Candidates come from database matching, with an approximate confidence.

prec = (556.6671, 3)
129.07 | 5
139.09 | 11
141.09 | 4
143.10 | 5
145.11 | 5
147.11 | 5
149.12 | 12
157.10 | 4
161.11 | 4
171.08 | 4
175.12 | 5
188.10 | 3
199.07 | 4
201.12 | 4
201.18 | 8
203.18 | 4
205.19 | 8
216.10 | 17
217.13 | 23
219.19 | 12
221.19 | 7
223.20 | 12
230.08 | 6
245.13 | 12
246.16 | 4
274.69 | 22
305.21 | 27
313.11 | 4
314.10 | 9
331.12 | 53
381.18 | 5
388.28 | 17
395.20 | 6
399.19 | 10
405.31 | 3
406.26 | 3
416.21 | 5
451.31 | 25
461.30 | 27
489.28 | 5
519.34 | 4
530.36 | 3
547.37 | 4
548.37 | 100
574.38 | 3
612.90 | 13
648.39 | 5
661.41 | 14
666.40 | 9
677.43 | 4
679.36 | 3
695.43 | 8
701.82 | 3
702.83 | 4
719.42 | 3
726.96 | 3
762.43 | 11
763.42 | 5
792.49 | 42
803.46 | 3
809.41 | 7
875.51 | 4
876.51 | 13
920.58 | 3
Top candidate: TNDIK(itraq8)PFPK(itraq8) (prob. 99%)
Elemental formula: C63[13C]14H126N18[15N]2O20
Error: -4.4 ppm
Cleavages seen: 7 of 8
Protein match: Photosystem II Psb31 protein domain-containing protein (PTTT1_LOCUS8987, A0A8J9SXJ5)
Measured neutral mass: 1666.979 Da
Order taken from the database: T1-N2
Ion assignments: 188.10 = a2 | 199.07 = b2-NH3 | 216.10 = b2 | 217.13 = internal PF-CO | 230.08 = internal ND | 245.13 = internal PF | 274.69 = y2²⁺ | 313.11 = b3-H2O | 314.10 = b3-NH3 | 331.12 = b3 | 451.31 = y1 | 530.36 = y2-H2O | 548.37 = y2 | 612.90 = y5²⁺ | 661.41 = internal DIK(itraq8) | 677.43 = y3-H2O | 695.43 = y3 | 726.96 = y7²⁺ | 792.49 = y4 | 876.51 = b5

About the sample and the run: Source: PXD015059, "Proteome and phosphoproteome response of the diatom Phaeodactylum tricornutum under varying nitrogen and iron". The sample is from Phaeodactylum tricornutum. Enzymatic digestion was performed using trypsin. The data come from LTQ Orbitrap Velos.